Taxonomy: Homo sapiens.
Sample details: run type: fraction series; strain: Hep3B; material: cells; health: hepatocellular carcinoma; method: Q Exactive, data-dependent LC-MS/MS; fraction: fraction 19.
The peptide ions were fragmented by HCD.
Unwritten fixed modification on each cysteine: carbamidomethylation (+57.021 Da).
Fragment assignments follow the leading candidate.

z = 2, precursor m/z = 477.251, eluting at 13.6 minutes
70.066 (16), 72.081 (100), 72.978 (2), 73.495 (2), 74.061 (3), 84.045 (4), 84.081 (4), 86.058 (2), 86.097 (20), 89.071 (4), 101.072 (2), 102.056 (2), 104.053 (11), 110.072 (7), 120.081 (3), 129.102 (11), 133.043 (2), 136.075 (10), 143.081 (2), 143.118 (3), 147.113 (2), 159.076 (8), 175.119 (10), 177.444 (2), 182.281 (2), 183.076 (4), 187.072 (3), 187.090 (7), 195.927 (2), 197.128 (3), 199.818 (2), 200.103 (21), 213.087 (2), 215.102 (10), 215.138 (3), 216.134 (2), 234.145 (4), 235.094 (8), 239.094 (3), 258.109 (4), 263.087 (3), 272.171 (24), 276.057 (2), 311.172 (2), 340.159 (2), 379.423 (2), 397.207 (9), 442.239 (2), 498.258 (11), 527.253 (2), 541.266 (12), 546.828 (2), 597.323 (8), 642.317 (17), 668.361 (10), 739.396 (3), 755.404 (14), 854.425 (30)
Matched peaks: 147.113 -> y1, 234.145 -> y2, 397.207 -> y3, 498.258 -> y4, 597.323 -> y5, 668.361 -> y6, 739.396 -> y7, 854.425 -> y8, 215.102 -> b2, 129.102 -> y1-H2O, 216.134 -> y2-H2O, 143.081 -> int(AA), 159.076 -> int(N(deam)A-CO), 187.072 -> int(N(deam)A), 258.109 -> int(N(deam)AA), 72.081 -> imm. V, 74.061 -> imm. T, 84.081 -> imm. K-NH3, 136.075 -> imm. Y
Proposed sequence: VN(deam)AAVTYSK - 99%
PTMs: deamidation on N2
Calculated monoisotopic mass: 952.4866 Da
Intensity explained: 50%
Backbone bonds with an ion: 8 of 8
Protein match: ATP synthase F(0) complex subunit g, mitochondrial (ATP5MG, O75964)
Precursor neutral mass: 952.487 Da
Residues the ladder does not order: none